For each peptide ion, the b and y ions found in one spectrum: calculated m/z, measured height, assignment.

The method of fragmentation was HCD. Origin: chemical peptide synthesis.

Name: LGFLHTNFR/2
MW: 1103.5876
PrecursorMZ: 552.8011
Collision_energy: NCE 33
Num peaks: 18
171.113 8 b2+
175.119 26 y1+
318.181 40 b3+
322.187 5 y2+
337.672 53 y5++
394.214 23 y6++
431.265 52 b4+
436.230 13 y3+
467.748 15 y7++
496.259 43 y8++
537.278 63 y4+
568.324 7 b5+
669.372 3 b6+
674.337 100 y5+
787.421 29 y6+
930.483 2 b8+
934.489 7 y7+
991.511 11 y8+

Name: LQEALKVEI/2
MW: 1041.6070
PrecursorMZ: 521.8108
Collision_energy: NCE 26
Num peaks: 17
132.102 17 y1+
242.150 74 b2+
261.145 4 y2+
360.213 2 y3+
371.193 13 b3+
442.230 3 b4+
456.263 34 b8++
465.269 14 y8++
488.308 15 y4+
555.314 6 b5+
601.392 14 y5+
672.429 24 y6+
683.409 2 b6+
782.477 12 b7+
801.472 100 y7+
911.520 15 b8+
929.530 6 y8+

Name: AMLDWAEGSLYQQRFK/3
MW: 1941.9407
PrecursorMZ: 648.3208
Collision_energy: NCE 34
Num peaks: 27
147.113 16 y1+
203.085 100 b2+
294.181 11 y2+
316.169 5 b3+
431.196 9 b4+
435.235 7 y6++
450.282 17 y3+
491.777 8 y7++
535.293 8 y8++
563.804 37 y9++
578.341 33 y4+
617.275 4 b5+
628.325 50 y10++
663.844 87 y11++
706.399 54 y5+
756.883 83 y12++
814.397 74 y13++
869.463 72 y6+
870.939 60 y14++
936.459 3 y15++
982.547 32 y7+
1069.579 25 y8+
1126.600 93 y9+
1255.643 57 y10+
1326.680 41 y11+
1512.759 2 y12+
1627.786 2 y13+

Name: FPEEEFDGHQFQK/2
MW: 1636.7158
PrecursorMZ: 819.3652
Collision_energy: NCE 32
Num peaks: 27
147.113 14 y1+
245.128 36 b2+
275.171 10 y2+
374.171 23 b3+
422.240 26 y3+
503.214 11 b4+
544.720 2 b9++
550.298 21 y4+
608.749 22 b10++
632.256 18 b5+
632.783 8 y10++
682.283 11 b11++
687.357 13 y5+
697.305 9 y11++
744.379 41 y6+
745.831 100 y12++
859.406 32 y7+
894.352 11 b7+
1006.474 40 y8+
1088.432 12 b9+
1135.517 30 y9+
1216.491 16 b10+
1264.559 35 y10+
1363.559 7 b11+
1393.602 34 y11+
1490.655 3 y12+
1491.618 2 b12+

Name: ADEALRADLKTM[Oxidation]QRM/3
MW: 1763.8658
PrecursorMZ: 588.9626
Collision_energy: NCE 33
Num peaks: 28
150.058 2 y1+
187.071 30 b2+
306.159 3 y2+
316.114 12 b3+
341.654 6 y5++
387.151 5 b4+
405.702 19 y6++
421.704 1 b8++
434.218 12 y3+
462.244 57 y7++
500.235 3 b5+
542.293 2 b10++
555.276 2 y9++
581.253 17 y4+
592.817 8 b11++
633.326 4 y10++
656.336 19 b6+
682.301 59 y5+
689.868 9 y11++
725.387 21 y12++
727.373 2 b7+
789.908 30 y13++
810.396 7 y6+
842.400 100 b8+
847.422 23 y14++
923.480 3 y7+
955.484 21 b9+
1083.579 5 b10+

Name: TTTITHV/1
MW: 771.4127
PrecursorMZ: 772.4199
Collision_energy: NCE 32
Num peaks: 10
203.103 4 b2+
255.145 100 y2+
304.150 8 b3+
356.193 69 y3+
417.234 5 b4+
469.277 9 y4+
518.282 9 b5+
570.325 11 y5+
655.341 14 b6+
671.372 3 y6+

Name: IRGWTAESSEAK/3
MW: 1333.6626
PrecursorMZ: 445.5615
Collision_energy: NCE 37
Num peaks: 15
147.113 53 y1+
218.150 100 y2+
261.132 3 y5++
270.192 20 b2+
307.674 4 b5++
327.214 12 b3+
347.193 16 y3+
434.225 35 y4+
513.293 36 b4+
521.257 78 y5+
614.341 49 b5+
650.299 50 y6+
685.378 31 b6+
721.336 17 y7+
814.421 6 b7+

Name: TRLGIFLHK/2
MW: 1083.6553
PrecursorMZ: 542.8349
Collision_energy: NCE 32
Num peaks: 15
147.113 20 y1+
258.156 3 b2+
284.172 33 y2+
344.711 2 b6++
397.256 5 y3+
401.253 1 b7++
428.262 1 b4+
469.782 19 b8++
541.346 10 b5+
544.324 3 y4+
688.414 35 b6+
714.430 3 y6+
801.498 100 b7+
827.514 5 y7+
938.557 22 b8+

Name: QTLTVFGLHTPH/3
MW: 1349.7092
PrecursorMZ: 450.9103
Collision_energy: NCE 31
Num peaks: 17
156.077 100 y1+
230.114 29 b2+
246.122 13 y4++
253.130 37 y2+
331.174 11 y6++
343.198 6 b3+
354.177 15 y3+
404.709 66 y7++
454.243 26 y8++
491.236 13 y4+
504.767 42 y9++
561.309 7 y10++
604.320 5 y5+
661.342 23 y6+
808.410 46 y7+
907.478 7 y8+
1008.526 4 y9+

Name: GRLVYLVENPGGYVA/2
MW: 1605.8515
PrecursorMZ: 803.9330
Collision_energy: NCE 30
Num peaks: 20
189.123 24 y2+
327.214 2 b3+
401.253 2 b7++
426.282 11 b4+
522.795 3 b9++
563.282 50 y6+
571.322 4 b10++
589.346 12 b5+
599.833 7 b11++
628.343 18 b12++
677.325 4 y7+
702.430 22 b6+
709.875 12 b13++
759.409 2 b14++
801.498 33 b7+
930.541 35 b8+
1044.584 100 b9+
1198.658 11 b11+
1255.679 55 b12+
1418.743 31 b13+

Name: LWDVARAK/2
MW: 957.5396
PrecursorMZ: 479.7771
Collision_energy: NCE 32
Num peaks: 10
147.113 3 y1+
218.150 1 y2+
300.171 17 b2+
374.251 3 y3+
415.198 9 b3+
423.235 15 y7++
445.288 15 y4+
544.357 28 y5+
659.383 100 y6+
845.463 20 y7+

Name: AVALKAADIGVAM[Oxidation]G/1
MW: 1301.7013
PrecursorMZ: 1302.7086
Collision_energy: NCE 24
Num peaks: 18
242.150 4 b3+
355.234 8 b4+
450.202 3 y5+
483.329 5 b5+
554.366 20 b6+
563.286 7 y6+
625.403 29 b7+
740.430 69 b8+
749.350 4 y8+
820.387 12 y9+
853.514 97 b9+
910.536 20 b10+
948.482 9 y10+
1009.604 100 b11+
1061.566 5 y11+
1080.641 50 b12+
1132.603 9 y12+
1227.677 33 b13+

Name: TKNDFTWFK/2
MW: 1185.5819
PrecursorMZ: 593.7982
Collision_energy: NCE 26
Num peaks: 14
147.113 9 y1+
230.150 34 b2+
294.181 12 y2+
344.193 6 b3+
459.220 6 b4+
480.261 7 y3+
543.274 21 y8++
581.308 6 y4+
707.336 2 b6+
728.377 12 y5+
843.404 15 y6+
893.415 6 b7+
957.446 100 y7+
1040.484 6 b8+

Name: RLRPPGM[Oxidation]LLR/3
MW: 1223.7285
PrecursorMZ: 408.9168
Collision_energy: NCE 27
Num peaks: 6
175.119 100 y1+
400.228 33 y7++
401.287 67 y3+
469.274 67 b8++
525.816 67 b9++
534.821 67 y9++